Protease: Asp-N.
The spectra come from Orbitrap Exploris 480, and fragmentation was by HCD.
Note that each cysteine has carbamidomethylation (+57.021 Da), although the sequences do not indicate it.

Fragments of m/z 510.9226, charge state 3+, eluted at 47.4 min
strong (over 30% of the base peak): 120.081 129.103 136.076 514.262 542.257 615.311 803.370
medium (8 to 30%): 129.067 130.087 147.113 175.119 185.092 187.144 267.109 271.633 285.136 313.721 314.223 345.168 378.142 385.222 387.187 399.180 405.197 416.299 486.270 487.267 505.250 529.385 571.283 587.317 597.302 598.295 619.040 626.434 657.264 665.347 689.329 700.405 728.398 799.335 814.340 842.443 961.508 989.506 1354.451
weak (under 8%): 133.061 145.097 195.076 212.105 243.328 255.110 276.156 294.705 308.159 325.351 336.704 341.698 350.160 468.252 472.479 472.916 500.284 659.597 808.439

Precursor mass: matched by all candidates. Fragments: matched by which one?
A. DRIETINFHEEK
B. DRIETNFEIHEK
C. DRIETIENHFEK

The answer is A, DRIETINFHEEK.

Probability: 99%
Fragment annotation: 147.11 y1, 276.16 y2, 405.20 y3, 542.26 y4, 271.63 y4++, 689.33 y5, 345.17 y5++, 803.37 y6, 385.22 b3, 514.26 b4, 615.31 b5, 308.16 b5++, 728.40 b6, 842.44 b7, 989.51 b8, 129.10 y1-H2O, 130.09 y1-NH3, 387.19 y3-H2O, 255.11 b2-NH3, 597.30 b5-H2O, 486.27 a4, 587.32 a5, 700.41 a6, 961.51 a8, 505.25 precursor-NH3+++, 267.11 internal HE, 285.14 internal FH, 399.18 internal NFH, 500.28 internal RIET, 120.08 imm(F)